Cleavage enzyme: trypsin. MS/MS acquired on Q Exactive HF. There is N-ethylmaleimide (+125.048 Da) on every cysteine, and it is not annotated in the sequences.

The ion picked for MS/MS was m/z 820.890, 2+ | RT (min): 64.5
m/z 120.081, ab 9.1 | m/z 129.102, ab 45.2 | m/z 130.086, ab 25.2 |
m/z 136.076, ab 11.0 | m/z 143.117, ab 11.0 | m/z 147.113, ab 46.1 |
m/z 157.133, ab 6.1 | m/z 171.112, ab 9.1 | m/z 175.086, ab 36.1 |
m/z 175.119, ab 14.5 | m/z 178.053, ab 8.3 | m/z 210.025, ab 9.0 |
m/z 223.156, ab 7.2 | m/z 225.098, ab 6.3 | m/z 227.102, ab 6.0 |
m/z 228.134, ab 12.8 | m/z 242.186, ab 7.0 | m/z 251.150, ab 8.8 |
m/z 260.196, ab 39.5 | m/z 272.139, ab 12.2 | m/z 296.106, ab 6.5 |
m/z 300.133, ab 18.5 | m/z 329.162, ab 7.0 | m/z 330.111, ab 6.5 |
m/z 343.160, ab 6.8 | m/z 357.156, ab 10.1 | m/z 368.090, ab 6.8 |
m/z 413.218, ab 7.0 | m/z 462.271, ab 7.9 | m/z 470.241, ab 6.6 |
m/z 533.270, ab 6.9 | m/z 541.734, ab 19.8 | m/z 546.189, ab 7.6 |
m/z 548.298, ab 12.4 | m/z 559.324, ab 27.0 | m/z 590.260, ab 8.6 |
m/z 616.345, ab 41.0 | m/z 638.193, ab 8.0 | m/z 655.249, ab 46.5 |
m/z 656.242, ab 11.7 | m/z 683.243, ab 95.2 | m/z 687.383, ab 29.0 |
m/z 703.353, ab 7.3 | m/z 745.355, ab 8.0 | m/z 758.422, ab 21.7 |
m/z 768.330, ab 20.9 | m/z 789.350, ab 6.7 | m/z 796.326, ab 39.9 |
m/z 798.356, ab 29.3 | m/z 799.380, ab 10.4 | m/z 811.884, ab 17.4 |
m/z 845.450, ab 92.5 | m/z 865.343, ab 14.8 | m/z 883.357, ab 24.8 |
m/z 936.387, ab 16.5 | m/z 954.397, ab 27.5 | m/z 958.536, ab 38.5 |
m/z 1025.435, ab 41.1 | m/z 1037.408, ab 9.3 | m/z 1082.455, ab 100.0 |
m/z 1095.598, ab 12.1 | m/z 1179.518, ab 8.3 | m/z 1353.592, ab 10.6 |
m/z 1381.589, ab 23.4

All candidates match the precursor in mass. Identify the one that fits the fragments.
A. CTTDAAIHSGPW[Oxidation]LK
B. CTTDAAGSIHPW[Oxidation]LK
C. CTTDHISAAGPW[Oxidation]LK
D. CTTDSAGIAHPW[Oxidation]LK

The answer is CTTDHISAAGPW[Oxidation]LK, option C. Matching the b and y ions to the spectrum gives 15 for A, 13 for B, 23 for C and 13 for D.

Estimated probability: 0.90
Fragment matches:
147.11  y1
260.20  y2
462.27  y3
559.32  y4
616.35  y5
687.38  y6
758.42  y7
845.45  y8
958.54  y9
1095.60  y10
548.30  y10^2
330.11  b2
546.19  b4
683.24  b5
796.33  b6
883.36  b7
954.40  b8
1025.44  b9
1082.46  b10
541.73  b10^2
1179.52  b11
590.26  b11^2
1381.59  b12
129.10  y1-H2O
130.09  y1-NH3
242.19  y2-H2O
865.34  b7-H2O
936.39  b8-H2O
655.25  a5
768.33  a6
1353.59  a12
811.88  precursor-H2O^2
223.16  int HI-CO
251.15  int HI
272.14  int PW[Oxidation]-CO
300.13  int PW[Oxidation]
357.16  int GPW[Oxidation]
413.22  int PW[Oxidation]L
470.24  int GPW[Oxidation]L